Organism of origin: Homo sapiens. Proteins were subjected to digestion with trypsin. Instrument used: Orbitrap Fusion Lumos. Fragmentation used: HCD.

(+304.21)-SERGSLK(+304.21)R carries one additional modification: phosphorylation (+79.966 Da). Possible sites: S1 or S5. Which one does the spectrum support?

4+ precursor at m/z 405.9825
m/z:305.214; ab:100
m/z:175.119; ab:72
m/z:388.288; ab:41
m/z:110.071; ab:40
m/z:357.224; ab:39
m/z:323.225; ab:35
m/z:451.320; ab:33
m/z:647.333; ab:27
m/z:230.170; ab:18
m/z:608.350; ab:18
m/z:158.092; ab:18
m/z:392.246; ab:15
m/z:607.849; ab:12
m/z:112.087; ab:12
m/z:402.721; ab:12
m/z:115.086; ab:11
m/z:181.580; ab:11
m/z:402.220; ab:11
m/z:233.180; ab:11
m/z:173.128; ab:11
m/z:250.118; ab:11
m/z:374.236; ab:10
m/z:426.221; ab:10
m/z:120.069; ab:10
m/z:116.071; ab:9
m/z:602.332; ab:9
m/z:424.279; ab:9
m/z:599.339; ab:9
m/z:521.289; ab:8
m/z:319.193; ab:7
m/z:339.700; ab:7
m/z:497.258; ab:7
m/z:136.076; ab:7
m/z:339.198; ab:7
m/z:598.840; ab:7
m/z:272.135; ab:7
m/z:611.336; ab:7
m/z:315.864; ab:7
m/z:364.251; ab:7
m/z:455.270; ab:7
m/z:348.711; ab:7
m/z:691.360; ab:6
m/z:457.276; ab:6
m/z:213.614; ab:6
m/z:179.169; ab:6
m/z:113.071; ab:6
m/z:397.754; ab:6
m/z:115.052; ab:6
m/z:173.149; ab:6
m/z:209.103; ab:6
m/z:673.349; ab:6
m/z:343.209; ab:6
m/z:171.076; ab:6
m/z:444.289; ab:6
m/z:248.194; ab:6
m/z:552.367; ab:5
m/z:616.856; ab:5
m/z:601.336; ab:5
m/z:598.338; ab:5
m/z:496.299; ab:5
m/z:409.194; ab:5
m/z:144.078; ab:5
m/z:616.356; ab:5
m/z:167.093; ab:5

The modification is assigned to S5: (+304.21)-SERGS(+79.97)LK(+304.21)R. A fit to b(3) 2+ at 339.198, b(1) at 392.246 and b(2) at 521.289 is obtained with S5 and not with S1.

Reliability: confident, 99%
Peak assignments: 175.119 [y(1)]; 392.246 [b(1)]; 521.289 [b(2)]; 339.198 [b(3) 2+]; 158.092 [y(1)-NH3]; 402.220 [b(5)-H3PO4 2+]; 364.251 [a(1)]; 112.087 [imm R-NH3]; 305.214 [cleaved tag]